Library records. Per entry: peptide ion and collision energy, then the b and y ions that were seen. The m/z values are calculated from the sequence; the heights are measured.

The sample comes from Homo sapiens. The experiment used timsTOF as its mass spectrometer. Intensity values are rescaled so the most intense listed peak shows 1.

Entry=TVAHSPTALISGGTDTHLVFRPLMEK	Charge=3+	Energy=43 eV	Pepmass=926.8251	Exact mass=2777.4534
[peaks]
297.156,1.00 "b6++"
409.219,0.60 "b4"
496.251,0.61 "b5"
593.304,0.53 "b6"
617.333,0.39 "y5"
685.884,0.95 "y11++"
743.398,0.77 "y12++"
823.910,0.75 "b17++"
878.473,0.40 "b9"
880.452,0.35 "b18++"
894.459,0.38 "y16++"
920.502,0.30 "y7"
929.987,0.89 "b19++"
991.557,0.51 "b10"
1007.543,0.91 "y18++"
1019.571,0.23 "y8"
1132.655,0.48 "y9"
1135.611,0.35 "b12"
1142.112,0.42 "y21++"
1185.628,0.54 "y22++"
1186.640,0.42 "b23++"
1192.632,0.34 "b13"
1269.714,0.27 "y10"
1370.761,0.17 "y11"
1485.788,0.56 "y12"

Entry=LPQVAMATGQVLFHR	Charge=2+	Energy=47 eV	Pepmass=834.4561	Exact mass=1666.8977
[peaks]
339.203,1.00 "b3"
459.246,0.57 "y3"
509.308,0.77 "b5"
572.330,0.41 "y4"
640.349,0.71 "b6"
671.399,0.63 "y5"
711.386,0.60 "b7"
799.457,0.12 "y6"
856.479,0.37 "y7"
957.526,0.45 "y8"
1028.564,0.49 "y9"
1159.604,0.50 "y10"
1230.641,0.24 "y11"

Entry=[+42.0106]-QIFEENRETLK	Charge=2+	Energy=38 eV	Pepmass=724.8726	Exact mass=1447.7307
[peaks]
284.160,0.45 "b2"
431.229,0.93 "b3"
560.271,0.49 "b4"
689.314,1.00 "b5"
760.431,0.45 "y6"
803.357,0.54 "b6"
889.474,0.39 "y7"
959.458,0.37 "b7"
1018.516,0.34 "y8"
1165.585,0.30 "y9"
1189.548,0.62 "b9"